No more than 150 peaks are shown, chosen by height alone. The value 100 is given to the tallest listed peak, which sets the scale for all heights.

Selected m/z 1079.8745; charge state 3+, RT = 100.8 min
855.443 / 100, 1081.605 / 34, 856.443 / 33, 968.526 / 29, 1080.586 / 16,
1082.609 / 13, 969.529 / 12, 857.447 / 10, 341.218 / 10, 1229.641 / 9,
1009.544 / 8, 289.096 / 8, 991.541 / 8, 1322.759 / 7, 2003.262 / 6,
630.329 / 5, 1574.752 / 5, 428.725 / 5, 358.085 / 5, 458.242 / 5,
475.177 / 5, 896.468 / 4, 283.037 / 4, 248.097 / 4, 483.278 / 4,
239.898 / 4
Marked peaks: 855.443 (y(7)); 1081.605 (y(9)); 856.443 (y(7)+i); 968.526 (y(8)); 1082.609 (y(9)+i); 969.529 (y(8)+i); 857.447 (y(7)+2i); 1009.544 (b(9)); 289.096 (int. C(+57.02)Q); 991.541 (b(9)-H2O); 1322.759 (y(11)); 630.329 (y(5)); 1574.752 (y(28)-H2O(2+)); 458.242 (b(4)); 896.468 (b(8))
Candidates:
* AIC(+57.02)ILSHTIAGTSDNNSC(+57.02)QIIIPQNQVNR (very likely)
Matched intensity: 80%; Bonds covered: 8 of 28; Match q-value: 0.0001; Protein's organism: Sparus aurata; Precursor neutral mass: 3236.602 Da; Residues the ladder does not order: A1-I4, L5-T8, A10-C18, Q19-I20, P23-Q24, N25-R29

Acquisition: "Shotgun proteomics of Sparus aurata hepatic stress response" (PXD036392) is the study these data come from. The material is from Sparus aurata. Sample conditions: material: liver; trial: net handling; time: 45 days. Enzymatic digestion was performed using trypsin. MS instrument: Q Exactive.